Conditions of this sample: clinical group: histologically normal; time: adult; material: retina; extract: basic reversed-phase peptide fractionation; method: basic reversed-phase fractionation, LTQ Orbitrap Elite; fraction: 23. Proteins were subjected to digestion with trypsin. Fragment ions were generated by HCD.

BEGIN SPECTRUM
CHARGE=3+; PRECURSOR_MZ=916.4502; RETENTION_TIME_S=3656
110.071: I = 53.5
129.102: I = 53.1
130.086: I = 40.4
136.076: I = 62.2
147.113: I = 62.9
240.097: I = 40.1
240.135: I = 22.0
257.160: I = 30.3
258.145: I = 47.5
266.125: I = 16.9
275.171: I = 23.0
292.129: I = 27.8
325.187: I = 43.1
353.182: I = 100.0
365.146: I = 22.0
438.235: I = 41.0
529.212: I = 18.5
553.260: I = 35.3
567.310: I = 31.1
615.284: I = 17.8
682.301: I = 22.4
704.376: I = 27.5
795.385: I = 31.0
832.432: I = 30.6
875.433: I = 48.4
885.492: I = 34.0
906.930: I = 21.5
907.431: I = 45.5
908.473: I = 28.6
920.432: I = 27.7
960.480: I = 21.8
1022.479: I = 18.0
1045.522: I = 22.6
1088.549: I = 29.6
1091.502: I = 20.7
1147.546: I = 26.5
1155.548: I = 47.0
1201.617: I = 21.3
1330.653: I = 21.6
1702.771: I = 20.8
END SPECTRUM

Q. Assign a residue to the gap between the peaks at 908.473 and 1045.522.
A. The match is histidine (H): gap 137.049, residue mass 137.059.

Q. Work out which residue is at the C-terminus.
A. Lysine [K].

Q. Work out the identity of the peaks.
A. 110.071 = immonium H | 129.102 = y1-H2O | 130.086 = y1-NH3 | 136.076 = immonium Y | 147.113 = y1 | 240.097 = b2 | 257.160 = y2-H2O | 258.145 = y2-NH3 | 266.125 = internal HQ | 275.171 = y2 | 292.129 = internal YQ | 325.187 = a3 | 353.182 = b3 | 438.235 = y3 | 553.260 = y4 | 567.310 = b5 | 682.301 = y5 | 704.376 = b6 | 795.385 = y6 | 832.432 = b7 | 908.473 = y7 | 920.432 = b15^2 | 960.480 = b8 | 1022.479 = y16^2 | 1045.522 = y8 | 1088.549 = b9 | 1155.548 = b19^2 | 1201.617 = b10 | 1330.653 = b11 | 1702.771 = b14

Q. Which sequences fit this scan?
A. [Gln->pyro-Glu]-QQILTHQQQLEEQDHLLEDYQK
Confidence in the match: 0.99

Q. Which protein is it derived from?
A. A-kinase anchor protein 9 (AKAP9, Q99996), residues 268 to 289.

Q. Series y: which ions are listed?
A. y1, y2, y3, y4, y5, y6, y7, y8 and y16.

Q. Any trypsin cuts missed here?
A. Zero missed sites.

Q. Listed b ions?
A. b2, b3, b5, b6, b7, b8, b9, b10, b11, b14, b15 and b19.